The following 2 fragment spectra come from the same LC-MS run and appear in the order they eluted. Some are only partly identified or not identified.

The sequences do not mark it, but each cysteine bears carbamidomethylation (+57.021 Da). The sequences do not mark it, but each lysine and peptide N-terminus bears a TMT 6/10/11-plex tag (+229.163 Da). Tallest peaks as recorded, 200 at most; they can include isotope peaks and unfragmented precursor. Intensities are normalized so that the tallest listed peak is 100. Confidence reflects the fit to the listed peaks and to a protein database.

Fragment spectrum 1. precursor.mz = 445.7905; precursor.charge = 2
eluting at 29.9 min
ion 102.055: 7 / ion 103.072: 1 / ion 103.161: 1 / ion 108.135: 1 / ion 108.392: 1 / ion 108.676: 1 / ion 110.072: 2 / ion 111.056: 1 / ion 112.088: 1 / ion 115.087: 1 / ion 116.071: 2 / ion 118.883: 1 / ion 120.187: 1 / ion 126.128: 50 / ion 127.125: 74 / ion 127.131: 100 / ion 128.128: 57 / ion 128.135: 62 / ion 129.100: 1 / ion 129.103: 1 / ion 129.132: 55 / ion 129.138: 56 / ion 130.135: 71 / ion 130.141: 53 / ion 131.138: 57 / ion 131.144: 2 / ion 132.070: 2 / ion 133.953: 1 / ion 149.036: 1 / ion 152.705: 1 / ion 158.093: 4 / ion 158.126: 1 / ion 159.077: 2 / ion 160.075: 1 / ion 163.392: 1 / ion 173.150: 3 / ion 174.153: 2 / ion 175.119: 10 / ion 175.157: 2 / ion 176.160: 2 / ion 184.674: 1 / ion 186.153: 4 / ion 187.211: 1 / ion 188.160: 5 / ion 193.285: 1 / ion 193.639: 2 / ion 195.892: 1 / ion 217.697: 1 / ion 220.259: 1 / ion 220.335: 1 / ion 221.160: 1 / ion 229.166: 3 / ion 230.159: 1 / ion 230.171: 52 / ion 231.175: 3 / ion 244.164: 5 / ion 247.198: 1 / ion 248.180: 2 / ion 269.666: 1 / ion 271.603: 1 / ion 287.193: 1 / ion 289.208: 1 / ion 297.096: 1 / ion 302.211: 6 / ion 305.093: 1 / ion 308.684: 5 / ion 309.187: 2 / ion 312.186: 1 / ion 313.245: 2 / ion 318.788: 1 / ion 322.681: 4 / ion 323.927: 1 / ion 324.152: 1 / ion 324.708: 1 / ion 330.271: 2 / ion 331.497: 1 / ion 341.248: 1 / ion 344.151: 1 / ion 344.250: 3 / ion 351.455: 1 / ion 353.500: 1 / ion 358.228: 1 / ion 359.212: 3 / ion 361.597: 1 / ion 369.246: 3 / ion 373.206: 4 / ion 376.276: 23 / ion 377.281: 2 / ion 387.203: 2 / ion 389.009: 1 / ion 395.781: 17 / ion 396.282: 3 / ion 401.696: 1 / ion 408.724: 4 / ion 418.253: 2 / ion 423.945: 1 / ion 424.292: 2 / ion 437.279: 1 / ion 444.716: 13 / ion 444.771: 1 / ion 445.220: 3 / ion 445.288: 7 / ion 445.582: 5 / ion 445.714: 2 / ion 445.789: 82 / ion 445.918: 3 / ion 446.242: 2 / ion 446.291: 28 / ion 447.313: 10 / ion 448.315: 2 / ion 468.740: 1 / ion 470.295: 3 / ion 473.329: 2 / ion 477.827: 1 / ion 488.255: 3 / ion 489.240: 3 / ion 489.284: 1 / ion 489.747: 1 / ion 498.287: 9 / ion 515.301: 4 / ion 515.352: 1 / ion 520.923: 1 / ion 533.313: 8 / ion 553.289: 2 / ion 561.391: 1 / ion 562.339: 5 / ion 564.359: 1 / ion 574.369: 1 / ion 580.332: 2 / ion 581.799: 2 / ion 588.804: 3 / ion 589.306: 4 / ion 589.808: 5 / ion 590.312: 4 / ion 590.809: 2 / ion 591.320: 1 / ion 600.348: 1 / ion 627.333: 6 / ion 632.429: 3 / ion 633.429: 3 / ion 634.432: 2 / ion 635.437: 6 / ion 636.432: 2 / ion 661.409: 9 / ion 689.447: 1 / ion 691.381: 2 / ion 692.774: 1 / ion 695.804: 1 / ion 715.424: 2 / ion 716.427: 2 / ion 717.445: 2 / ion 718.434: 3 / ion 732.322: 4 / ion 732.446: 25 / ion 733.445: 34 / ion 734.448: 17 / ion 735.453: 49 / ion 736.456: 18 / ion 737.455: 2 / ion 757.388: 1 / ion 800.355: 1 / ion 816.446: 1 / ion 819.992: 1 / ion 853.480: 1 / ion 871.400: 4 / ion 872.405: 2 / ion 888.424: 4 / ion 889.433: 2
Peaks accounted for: -
What it could be: unidentified
Measured neutral mass: 889.566 Da

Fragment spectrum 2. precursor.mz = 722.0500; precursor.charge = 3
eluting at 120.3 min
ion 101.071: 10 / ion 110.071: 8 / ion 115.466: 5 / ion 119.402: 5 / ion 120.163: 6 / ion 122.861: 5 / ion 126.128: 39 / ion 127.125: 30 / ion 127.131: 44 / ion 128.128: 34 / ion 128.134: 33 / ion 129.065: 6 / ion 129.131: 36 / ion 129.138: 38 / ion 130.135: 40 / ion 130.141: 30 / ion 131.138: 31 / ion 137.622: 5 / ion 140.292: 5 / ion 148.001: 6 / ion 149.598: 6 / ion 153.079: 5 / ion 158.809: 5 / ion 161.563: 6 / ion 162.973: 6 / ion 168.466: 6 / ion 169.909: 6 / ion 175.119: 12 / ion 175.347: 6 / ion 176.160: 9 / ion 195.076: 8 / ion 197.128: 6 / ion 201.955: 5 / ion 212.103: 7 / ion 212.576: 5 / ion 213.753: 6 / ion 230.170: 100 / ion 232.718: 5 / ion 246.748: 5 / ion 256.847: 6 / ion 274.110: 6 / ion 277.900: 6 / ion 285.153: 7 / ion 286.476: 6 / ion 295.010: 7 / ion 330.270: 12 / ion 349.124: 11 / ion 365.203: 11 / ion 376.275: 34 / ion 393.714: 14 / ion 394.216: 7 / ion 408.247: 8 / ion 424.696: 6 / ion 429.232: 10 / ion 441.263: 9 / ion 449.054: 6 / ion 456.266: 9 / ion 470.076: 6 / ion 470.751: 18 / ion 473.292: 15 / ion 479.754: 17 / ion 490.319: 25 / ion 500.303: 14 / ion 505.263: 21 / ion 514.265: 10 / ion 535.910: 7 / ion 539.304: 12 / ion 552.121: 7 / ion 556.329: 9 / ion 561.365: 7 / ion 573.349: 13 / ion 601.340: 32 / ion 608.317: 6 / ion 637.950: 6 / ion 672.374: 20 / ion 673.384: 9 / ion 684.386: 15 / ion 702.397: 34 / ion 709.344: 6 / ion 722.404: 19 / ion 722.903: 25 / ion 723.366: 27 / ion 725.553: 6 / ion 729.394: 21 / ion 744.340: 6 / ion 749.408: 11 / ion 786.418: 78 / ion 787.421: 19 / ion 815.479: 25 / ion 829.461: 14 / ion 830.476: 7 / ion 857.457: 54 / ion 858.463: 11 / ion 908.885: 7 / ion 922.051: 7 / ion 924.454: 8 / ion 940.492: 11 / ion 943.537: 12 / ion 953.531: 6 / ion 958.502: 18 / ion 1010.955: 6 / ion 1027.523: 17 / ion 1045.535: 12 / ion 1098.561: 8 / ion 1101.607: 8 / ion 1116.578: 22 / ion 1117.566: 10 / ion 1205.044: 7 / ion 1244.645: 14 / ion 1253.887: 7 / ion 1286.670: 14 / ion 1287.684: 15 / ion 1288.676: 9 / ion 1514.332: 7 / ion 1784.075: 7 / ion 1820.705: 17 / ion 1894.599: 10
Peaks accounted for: -
What it could be: no confident match
Measured neutral mass: 2163.128 Da

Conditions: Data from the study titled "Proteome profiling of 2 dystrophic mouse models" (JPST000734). This sample is of Mus musculus origin. Conditions of this sample: strain: C57BL/6 background; material: tibialis anterior muscle; health: mixed: healthy and Duchenne muscular dystrophy models; time: 80 weeks of age; multiplexed genotypes: wild type, mdx, mdx52 (3 mice each). For digestion, trypsin was used. Setup: Q Exactive, HCD.